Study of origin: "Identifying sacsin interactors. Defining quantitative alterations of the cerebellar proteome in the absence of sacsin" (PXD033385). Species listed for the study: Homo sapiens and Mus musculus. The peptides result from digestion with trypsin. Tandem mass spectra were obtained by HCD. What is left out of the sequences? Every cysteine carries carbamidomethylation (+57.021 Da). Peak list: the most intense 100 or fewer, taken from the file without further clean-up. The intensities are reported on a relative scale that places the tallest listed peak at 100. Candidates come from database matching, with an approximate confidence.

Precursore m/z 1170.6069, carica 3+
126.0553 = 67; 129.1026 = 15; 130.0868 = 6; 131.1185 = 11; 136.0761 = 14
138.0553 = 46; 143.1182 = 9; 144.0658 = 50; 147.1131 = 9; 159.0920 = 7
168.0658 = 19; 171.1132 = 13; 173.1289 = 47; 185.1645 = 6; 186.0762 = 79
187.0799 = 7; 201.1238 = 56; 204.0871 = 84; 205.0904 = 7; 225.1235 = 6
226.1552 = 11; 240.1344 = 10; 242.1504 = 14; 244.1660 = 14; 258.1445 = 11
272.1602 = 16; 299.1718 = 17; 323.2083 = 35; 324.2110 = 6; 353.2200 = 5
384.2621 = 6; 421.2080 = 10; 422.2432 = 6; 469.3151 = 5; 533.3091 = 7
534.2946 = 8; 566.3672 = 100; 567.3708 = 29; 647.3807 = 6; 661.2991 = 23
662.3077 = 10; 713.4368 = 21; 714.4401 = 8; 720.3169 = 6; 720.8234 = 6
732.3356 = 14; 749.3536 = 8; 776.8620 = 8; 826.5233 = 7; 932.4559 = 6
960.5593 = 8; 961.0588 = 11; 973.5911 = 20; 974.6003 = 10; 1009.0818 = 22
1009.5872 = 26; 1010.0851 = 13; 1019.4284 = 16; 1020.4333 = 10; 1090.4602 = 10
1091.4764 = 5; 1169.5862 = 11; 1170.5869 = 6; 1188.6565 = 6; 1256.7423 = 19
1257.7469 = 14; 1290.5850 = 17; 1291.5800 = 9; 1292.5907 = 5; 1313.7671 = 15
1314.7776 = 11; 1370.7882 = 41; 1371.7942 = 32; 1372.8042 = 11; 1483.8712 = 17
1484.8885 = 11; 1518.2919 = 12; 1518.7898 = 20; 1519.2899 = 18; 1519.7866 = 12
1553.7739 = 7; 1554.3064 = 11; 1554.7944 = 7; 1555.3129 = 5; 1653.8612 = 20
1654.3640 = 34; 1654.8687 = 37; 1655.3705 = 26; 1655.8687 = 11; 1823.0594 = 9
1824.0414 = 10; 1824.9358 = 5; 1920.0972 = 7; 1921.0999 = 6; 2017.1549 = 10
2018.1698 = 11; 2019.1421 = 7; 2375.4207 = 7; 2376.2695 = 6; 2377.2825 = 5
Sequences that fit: {"TVAPSTCSKPTCPPPELLGGPSVFIFPPKPK with O-linked sugar of composition HexNAc1 (+203.079 Da); the site is not settled": "highly likely, 90%"}
Precursor neutral mass: 3508.799 Da
Interpreted peaks: [(129.1026, "y1-H2O"), (130.0868, "y1-NH3"), (138.0553, "oxonium HexNAc fragment"), (143.1182, "int. VA-CO"), (144.0658, "oxonium HexNAc fragment"), (147.1131, "y1"), (168.0658, "oxonium HexNAc-2H2O"), (171.1132, "int. VA"), (173.1289, "a2"), (186.0762, "oxonium HexNAc-H2O"), (187.0799, "oxonium HexNAc-H2O isotope"), (201.1238, "b2"), (204.0871, "oxonium HexNAc"), (205.0904, "oxonium HexNAc isotope"), (226.1552, "y2-H2O"), (244.1660, "y2"), (272.1602, "b3"), (323.2083, "int. PPK"), (324.2110, "int. PPK isotope"), (421.2080, "int. PPPE"), (469.3151, "y4"), (534.2946, "int. PPPEL"), (566.3672, "y5"), (567.3708, "y5 isotope"), (647.3807, "int. PPPELL"), (661.2991, "int. PSTCSK"), (662.3077, "int. PSTCSK isotope"), (713.4368, "y6"), (714.4401, "y6 isotope"), (826.5233, "y7"), (932.4559, "b9"), (960.5593, "y18 2+"), (961.0588, "y18 2+ isotope"), (973.5911, "y8"), (974.6003, "y8 isotope"), (1009.0818, "y19 2+"), (1009.5872, "y19 2+ isotope"), (1010.0851, "y19 2+ 2nd isotope"), (1256.7423, "y11"), (1257.7469, "y11 isotope"), (1290.5850, "b12"), (1291.5800, "b12 isotope"), (1292.5907, "b12 2nd isotope"), (1313.7671, "y12"), (1314.7776, "y12 isotope"), (1370.7882, "y13"), (1371.7942, "y13 isotope"), (1372.8042, "y13 2nd isotope"), (1483.8712, "y14"), (1518.2919, "y28 2+"), (1518.7898, "y28 2+ isotope"), (1519.2899, "y28 2+ 2nd isotope"), (1519.7866, "y28 2+ 3rd isotope"), (1653.8612, "Y0 2+"), (1654.3640, "Y0 2+ isotope"), (1654.8687, "Y0 2+ 2nd isotope"), (1655.3705, "Y0 2+ 3rd isotope"), (1823.0594, "y17"), (1920.0972, "y18"), (1921.0999, "y18 isotope"), (2017.1549, "y19"), (2018.1698, "y19 isotope")]